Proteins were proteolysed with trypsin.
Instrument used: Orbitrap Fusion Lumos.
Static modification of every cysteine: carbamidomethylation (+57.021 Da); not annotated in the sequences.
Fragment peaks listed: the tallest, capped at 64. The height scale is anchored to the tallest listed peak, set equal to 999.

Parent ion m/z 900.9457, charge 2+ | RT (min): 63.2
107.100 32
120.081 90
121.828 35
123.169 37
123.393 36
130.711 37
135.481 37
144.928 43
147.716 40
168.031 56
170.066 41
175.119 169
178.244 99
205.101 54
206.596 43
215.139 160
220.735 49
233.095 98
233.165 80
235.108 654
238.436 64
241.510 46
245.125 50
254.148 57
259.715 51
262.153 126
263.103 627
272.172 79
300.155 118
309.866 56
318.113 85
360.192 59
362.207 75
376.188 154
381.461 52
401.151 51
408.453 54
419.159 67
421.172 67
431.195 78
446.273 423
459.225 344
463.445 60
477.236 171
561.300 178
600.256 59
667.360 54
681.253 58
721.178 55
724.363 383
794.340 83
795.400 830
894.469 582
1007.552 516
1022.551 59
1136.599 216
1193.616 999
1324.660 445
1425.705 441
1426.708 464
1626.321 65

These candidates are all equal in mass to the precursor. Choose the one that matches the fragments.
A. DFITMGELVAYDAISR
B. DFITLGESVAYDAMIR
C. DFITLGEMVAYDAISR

Chosen: A (DFITMGELVAYDAISR). Count of matched b and y ions: 16 for A, 6 for B and 12 for C.

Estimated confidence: 99%
Assigned peaks: 120.081 -> F immonium; 175.119 -> y1+; 205.101 -> int. TM-CO; 215.139 -> int. IT; 233.095 -> int. TM; 235.108 -> a2+; 245.125 -> y2-NH3+; 262.153 -> y2+; 263.103 -> b2+; 300.155 -> int. GEL; 318.113 -> int. MGE; 362.207 -> int. FIT; 376.188 -> b3+; 419.159 -> int. TMGE; 421.172 -> int. AYDA; 431.195 -> int. MGEL; 446.273 -> y4+; 459.225 -> b4-H2O+; 477.236 -> b4+; 561.300 -> y5+; 724.363 -> y6+; 794.340 -> b7+; 795.400 -> y7+; 894.469 -> y8+; 1007.552 -> y9+; 1136.599 -> y10+; 1193.616 -> y11+; 1324.660 -> y12+; 1425.705 -> y13+; 1426.708 -> y13+ iso1